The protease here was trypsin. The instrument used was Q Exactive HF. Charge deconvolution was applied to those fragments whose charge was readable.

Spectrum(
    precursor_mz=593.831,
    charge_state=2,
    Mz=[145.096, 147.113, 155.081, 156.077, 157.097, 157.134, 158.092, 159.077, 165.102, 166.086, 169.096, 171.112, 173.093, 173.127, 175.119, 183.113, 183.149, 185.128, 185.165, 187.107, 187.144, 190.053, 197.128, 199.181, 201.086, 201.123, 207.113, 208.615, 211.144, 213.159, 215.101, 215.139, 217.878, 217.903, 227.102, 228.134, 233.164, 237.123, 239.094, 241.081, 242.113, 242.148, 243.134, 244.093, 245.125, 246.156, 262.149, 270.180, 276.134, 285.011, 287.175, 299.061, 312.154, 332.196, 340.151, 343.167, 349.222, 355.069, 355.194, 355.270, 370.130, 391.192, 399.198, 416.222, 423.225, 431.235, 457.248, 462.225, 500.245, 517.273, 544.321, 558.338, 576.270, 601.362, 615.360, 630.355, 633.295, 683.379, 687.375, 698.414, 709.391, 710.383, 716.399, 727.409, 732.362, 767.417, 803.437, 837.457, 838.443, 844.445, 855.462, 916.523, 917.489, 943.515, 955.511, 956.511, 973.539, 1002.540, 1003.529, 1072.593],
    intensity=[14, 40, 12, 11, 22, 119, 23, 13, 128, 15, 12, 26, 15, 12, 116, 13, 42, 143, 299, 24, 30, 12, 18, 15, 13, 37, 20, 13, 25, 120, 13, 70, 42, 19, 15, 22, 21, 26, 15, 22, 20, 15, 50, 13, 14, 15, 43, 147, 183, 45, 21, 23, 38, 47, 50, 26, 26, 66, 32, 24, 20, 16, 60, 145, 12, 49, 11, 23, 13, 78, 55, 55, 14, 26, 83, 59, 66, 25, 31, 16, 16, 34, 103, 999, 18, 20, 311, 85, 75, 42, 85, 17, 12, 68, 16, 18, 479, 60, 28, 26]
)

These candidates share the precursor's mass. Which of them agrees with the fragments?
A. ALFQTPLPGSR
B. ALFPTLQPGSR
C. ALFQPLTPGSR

C fits best. Count the b and y ions that match: 8 for A, 7 for B and 10 for C.

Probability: 99%
Annotated peaks: 157.13 = a2, 158.09 = y1-NH3, 175.12 = y1, 185.13 = b2, 242.11 = int. PGS, 245.13 = y2-NH3, 262.15 = y2, 332.20 = b3, 399.20 = y4-NH3, 416.22 = y4, 500.25 = y5-NH3, 517.27 = y5, 630.36 = y6, 709.39 = y7-H2O, 710.38 = y7-NH3, 727.41 = y7, 837.46 = y8-H2O, 838.44 = y8-NH3, 855.46 = y8, 1002.54 = y9